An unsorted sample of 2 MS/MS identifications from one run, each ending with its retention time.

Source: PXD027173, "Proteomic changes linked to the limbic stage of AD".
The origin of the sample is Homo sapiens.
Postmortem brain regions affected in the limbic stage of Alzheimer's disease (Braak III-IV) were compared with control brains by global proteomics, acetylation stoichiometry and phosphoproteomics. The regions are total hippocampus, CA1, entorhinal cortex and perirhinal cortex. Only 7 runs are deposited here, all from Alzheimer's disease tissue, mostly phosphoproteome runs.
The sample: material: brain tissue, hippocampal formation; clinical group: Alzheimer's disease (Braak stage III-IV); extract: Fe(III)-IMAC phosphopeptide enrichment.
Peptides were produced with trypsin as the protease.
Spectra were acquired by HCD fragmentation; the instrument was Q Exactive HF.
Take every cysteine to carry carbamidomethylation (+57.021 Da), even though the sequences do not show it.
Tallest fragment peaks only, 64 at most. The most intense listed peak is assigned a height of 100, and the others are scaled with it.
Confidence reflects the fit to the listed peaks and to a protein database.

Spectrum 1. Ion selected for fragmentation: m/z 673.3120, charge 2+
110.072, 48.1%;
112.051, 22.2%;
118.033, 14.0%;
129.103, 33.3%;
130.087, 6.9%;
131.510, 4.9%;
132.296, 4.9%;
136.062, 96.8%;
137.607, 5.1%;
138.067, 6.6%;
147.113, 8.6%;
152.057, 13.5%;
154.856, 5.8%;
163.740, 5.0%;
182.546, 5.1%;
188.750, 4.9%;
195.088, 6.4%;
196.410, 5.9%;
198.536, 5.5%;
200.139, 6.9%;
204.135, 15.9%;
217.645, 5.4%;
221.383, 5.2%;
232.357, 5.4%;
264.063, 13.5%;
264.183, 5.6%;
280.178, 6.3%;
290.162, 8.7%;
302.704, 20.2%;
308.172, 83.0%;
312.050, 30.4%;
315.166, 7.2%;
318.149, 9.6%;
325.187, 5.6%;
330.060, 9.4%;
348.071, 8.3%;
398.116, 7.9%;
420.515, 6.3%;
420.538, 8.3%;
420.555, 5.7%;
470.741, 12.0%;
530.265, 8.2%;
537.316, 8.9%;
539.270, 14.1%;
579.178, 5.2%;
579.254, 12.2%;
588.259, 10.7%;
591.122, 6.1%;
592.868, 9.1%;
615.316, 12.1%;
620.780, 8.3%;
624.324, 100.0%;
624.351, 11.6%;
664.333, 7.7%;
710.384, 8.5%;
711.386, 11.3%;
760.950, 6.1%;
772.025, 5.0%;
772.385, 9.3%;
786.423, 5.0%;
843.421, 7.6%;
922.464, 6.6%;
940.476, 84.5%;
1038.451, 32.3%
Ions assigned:
y1: 147.11
y2: 204.14
y9: 1038.45
y10++: 588.26
b3: 308.17
y1-H2O: 129.10
y1-NH3: 130.09
y3-H2O: 315.17
y7-H3PO4: 772.39
y8-H3PO4: 843.42
y9-H3PO4: 940.48
y9-H3PO4++: 470.74
y10-H3PO4++: 539.27
y10-H2O++: 579.25
b3-H2O: 290.16
b8-H3PO4: 786.42
a3: 280.18
parent-H3PO4++: 624.32
int GH: 195.09
immonium H: 110.07
Matches:
1. LGHPALS[Phospho]QEEGK 99%
Retention time: 37.4 min

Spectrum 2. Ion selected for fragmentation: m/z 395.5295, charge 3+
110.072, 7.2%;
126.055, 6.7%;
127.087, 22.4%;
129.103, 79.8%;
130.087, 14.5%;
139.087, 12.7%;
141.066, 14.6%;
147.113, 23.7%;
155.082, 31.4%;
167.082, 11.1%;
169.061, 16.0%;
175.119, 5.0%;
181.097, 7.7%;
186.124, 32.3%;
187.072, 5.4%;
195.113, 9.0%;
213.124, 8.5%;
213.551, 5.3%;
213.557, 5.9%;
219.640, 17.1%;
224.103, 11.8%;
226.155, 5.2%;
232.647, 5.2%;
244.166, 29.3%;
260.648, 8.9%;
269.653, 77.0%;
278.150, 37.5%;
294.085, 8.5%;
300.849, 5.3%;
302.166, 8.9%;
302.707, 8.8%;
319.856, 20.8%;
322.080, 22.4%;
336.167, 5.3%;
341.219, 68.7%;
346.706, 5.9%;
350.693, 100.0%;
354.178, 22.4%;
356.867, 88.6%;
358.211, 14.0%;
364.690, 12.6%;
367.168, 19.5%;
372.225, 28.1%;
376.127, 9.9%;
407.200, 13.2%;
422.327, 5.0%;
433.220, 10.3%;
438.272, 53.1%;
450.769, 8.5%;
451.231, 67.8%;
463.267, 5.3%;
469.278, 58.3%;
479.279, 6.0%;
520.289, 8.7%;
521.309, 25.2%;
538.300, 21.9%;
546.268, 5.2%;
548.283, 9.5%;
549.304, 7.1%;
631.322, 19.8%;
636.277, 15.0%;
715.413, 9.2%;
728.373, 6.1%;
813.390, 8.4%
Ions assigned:
y1: 147.11
y2: 244.17
y3: 341.22
y4: 438.27
y4++: 219.64
y7: 813.39
y7++: 407.20
b2: 187.07
y1-H2O: 129.10
y1-NH3: 130.09
y2-H2O: 226.16
y5-H3PO4: 521.31
y7-H3PO4: 715.41
y7-H3PO4++: 358.21
y9-H3PO4++: 450.77
y10-H3PO4++: 479.28
b2-H2O: 169.06
b4-H2O: 354.18
b5-H2O: 451.23
b6-H2O: 548.28
int PPT[Phospho]: 376.13
Matches:
1. EGGKPPT[Phospho]PPPK 99%
Retention time: 19.9 min